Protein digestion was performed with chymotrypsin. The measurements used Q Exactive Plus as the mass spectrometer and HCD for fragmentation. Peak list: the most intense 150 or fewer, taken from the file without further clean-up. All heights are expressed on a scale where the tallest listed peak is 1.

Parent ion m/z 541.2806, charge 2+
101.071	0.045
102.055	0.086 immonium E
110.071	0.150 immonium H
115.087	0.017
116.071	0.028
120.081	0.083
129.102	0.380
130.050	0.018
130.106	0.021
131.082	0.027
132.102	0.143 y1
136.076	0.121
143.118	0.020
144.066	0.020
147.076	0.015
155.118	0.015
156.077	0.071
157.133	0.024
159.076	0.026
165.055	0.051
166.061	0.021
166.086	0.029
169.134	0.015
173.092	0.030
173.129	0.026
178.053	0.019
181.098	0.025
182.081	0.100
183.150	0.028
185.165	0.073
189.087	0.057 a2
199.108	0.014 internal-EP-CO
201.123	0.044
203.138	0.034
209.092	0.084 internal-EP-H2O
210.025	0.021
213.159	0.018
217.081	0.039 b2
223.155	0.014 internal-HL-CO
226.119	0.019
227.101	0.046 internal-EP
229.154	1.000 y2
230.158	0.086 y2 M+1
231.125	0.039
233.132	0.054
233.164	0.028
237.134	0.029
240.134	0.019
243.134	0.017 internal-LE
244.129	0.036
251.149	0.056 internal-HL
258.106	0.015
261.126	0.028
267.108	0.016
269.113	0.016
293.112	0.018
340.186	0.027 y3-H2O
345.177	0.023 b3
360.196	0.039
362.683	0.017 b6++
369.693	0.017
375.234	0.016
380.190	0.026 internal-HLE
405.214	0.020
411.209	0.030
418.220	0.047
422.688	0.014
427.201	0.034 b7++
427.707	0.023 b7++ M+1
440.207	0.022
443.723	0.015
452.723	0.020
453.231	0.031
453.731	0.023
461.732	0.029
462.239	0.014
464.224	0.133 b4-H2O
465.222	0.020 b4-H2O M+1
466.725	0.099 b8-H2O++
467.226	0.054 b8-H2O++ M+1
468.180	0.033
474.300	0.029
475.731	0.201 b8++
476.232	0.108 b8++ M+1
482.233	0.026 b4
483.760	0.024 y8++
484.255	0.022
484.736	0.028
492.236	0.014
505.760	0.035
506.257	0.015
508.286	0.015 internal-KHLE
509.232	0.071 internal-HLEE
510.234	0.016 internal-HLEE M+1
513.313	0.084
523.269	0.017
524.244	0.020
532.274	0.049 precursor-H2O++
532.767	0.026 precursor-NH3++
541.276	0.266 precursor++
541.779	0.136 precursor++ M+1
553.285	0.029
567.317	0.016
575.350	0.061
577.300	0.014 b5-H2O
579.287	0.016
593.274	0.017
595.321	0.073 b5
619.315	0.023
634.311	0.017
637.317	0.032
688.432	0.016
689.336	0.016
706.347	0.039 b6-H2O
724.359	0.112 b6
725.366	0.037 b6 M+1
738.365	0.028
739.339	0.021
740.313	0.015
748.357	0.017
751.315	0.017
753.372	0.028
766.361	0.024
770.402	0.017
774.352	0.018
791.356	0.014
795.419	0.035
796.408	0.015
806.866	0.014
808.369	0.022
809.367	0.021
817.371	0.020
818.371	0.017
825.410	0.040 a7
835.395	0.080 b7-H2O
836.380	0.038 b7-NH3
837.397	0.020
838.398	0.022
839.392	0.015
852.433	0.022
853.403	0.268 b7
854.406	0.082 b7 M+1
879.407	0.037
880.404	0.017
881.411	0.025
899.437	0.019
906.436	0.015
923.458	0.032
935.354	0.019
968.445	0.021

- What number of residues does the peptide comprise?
  The peptide has 9 residues.

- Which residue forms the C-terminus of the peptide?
  Leucine or isoleucine (L/I).

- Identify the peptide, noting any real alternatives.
  DTKHLEEPL
Match confidence: 99%

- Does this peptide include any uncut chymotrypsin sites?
  The sequence shows 1: after L5.

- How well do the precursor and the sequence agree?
  Calculated m/z 541.2798 implies an error of +1.4 ppm.

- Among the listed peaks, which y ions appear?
  y1, y2 and y8.

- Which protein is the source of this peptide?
  Coronin-1A (CORO1A, P31146), residues 251 to 259.